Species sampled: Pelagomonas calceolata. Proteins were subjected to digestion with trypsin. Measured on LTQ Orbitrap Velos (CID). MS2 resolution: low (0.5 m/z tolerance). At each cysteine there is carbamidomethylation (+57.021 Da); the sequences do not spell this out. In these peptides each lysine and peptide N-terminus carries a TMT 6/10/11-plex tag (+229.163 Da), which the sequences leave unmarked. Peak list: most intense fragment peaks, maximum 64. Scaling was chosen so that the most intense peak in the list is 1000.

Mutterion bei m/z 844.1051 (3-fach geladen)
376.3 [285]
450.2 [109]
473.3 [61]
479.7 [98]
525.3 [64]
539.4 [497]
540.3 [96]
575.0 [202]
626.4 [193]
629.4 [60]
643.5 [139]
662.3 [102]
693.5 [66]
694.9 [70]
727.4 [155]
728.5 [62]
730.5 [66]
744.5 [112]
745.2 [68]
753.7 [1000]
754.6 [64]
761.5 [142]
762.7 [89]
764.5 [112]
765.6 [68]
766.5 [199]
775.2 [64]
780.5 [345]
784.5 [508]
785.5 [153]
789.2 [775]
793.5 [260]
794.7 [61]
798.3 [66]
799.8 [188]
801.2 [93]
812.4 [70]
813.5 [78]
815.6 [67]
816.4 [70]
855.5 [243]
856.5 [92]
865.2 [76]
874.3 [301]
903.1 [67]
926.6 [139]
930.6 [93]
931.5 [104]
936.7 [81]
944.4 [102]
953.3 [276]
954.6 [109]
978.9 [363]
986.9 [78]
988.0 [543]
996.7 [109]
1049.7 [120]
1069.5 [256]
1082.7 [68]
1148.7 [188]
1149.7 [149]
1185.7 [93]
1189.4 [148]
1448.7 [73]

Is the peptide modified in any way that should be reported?
Modifications to report: none.

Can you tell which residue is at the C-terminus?
The residue is lysine (K).

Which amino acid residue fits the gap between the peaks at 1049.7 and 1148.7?
Peak-to-peak difference 99.0; matches valine (V), residue mass 99.1.

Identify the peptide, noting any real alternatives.
VVDAFGCAVDGQGAVAGTSYK [secure, 99%]

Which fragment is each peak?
[(376.3, "y1"), (539.4, "y2"), (540.3, "y2 iso1"), (575.0, "b9++"), (626.4, "y3"), (727.4, "y4"), (728.5, "y4 iso1"), (744.5, "b13-H2O++ or b5-NH3"), (753.7, "b13++"), (761.5, "b5"), (762.7, "b5 iso1"), (766.5, "y5-H2O"), (784.5, "y5"), (785.5, "y5 iso1"), (789.2, "b14++"), (855.5, "y6"), (856.5, "y6 iso1"), (865.2, "b16-H2O++"), (874.3, "b16++"), (936.7, "y7-H2O"), (953.3, "b18++"), (954.6, "y7"), (996.7, "b19++"), (1049.7, "b8"), (1082.7, "y9"), (1148.7, "b9"), (1149.7, "b9 iso1"), (1448.7, "b12")]

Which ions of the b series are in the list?
b5, b8, b9, b12, b13, b14, b16, b18 and b19.

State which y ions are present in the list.
y1, y2, y3, y4, y5, y6, y7 and y9.